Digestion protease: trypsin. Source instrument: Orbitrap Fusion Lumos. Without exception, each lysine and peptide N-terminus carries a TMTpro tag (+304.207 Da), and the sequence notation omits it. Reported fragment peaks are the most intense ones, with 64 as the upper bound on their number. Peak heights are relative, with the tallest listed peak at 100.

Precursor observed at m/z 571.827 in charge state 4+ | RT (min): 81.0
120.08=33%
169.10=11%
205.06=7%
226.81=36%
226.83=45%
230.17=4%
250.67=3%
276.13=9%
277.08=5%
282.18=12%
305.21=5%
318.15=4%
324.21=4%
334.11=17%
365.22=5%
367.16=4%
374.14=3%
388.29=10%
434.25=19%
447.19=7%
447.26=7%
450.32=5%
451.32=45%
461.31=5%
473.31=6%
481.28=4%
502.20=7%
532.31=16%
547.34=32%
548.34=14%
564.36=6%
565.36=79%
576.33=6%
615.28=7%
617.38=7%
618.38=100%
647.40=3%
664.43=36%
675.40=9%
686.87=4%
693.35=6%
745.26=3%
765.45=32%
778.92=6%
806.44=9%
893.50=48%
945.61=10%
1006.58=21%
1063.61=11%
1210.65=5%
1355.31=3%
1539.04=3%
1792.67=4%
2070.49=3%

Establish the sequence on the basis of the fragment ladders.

Precursor m/z = 571.827, charge = 4+, neutral mass = 2283.279 Da.

Reading the y ions from the C-terminus, with water plus a proton (19.018) as the start:
y1 451.32: +432.30 = K(+304.21)
y2 565.36: +114.04 = N
y3 664.43: +99.07 = V
y ion 945.61: +281.18 = unidentified residues
Last y -> MH+ (whole peptide): 1338.68 = unidentified residues

The b-ion series, read from the N-terminus, with a start of 1.007 (one proton):
b1 434.25: +433.24 = E with the terminal +304.21
b2 547.34: +113.09 = L/I
b3 618.38: +71.04 = A
b4 765.45: +147.07 = F
b5 893.50: +128.05 = Q
b6 1006.58: +113.08 = L/I
b7 1063.61: +57.03 = G
b8 1210.65: +147.04 = M(+15.99)

Joining the ladders at b 1210.65 and y 945.61: 129.03 = E

From these steps alone: ELAFQLGM(ox)E(281.18 Da)VNK. Each L may be isoleucine.

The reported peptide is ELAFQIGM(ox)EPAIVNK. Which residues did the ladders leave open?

- PAI: calculated 281.174, observed 281.18
Peptide mass: 2283.279 Da (calculated).

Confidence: 0.99
Peak assignments:
451.32 y1
565.36 y2
664.43 y3
945.61 y6
473.31 y6++
434.25 b1
547.34 b2
618.38 b3
765.45 b4
893.50 b5
1006.58 b6
1063.61 b7
1210.65 b8
548.34 y2-NH3
647.40 y3-NH3
324.21 y3-NH3++
169.10 int PA
205.06 int GM(ox)
276.13 int FQ
277.08 int M(ox)E
282.18 int PAI
318.15 int IGM(ox)
334.11 int GM(ox)E
374.14 int M(ox)EP
447.19 int IGM(ox)E
120.08 Imm-F
305.21 cleaved tag